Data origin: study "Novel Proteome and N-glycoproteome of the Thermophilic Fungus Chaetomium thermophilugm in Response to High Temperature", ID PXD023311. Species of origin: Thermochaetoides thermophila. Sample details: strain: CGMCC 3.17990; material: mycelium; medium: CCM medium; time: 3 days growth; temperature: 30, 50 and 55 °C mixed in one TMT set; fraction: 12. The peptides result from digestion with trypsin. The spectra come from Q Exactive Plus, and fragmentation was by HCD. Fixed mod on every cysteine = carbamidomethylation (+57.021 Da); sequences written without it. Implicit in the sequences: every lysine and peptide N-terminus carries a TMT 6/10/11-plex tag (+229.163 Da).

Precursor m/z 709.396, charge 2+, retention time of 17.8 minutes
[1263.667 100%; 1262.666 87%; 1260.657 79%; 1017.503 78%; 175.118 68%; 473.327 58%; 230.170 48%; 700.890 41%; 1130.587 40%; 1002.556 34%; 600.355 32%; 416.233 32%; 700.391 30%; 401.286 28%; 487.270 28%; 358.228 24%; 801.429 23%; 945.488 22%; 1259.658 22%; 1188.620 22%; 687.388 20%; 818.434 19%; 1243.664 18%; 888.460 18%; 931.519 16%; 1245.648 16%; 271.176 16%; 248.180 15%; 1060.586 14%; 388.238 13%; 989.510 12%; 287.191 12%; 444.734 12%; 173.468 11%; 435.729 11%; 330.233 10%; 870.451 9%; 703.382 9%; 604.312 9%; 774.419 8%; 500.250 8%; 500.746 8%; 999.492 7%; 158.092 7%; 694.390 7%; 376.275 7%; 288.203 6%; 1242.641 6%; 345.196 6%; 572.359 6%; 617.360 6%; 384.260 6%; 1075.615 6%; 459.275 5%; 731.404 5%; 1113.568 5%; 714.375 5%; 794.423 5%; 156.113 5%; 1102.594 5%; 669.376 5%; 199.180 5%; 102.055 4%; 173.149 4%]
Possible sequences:
1. GEALSNSELIR (0.99)
Calculated mass: 1416.7775 Da; Bonds covered: 10 of 10; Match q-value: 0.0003; Protein match: Ubiquitin carboxyl-terminal hydrolase (CTHT_0067960, G0SGY0); Residues: 141-151; Taxon: Chaetomium thermophilum; Order taken from the database: none
Labelled peaks:
Imm-E: 102.055
y1-NH3: 158.092
y1: 175.118
intact tag: 230.170
y2-NH3: 271.176
b1: 287.191
y2: 288.203
y3-NH3: 384.260
a2: 388.238
y3: 401.286
b2: 416.233
a3: 459.275
b3: 487.270
a4: 572.359
b4: 600.355
y5: 617.360
b5-H2O: 669.376
b5: 687.388
prec-H2O^2: 700.391
prec-H2O^2 isotope: 700.890
y6-NH3: 714.375
y6: 731.404
b6: 801.429
y7: 818.434
b7-H2O: 870.451
b7: 888.460
y8: 931.519
a8: 989.510
b8-H2O: 999.492
y9: 1002.556
b8: 1017.503
a9: 1102.594
b9-NH3: 1113.568
b9: 1130.587
b10: 1243.664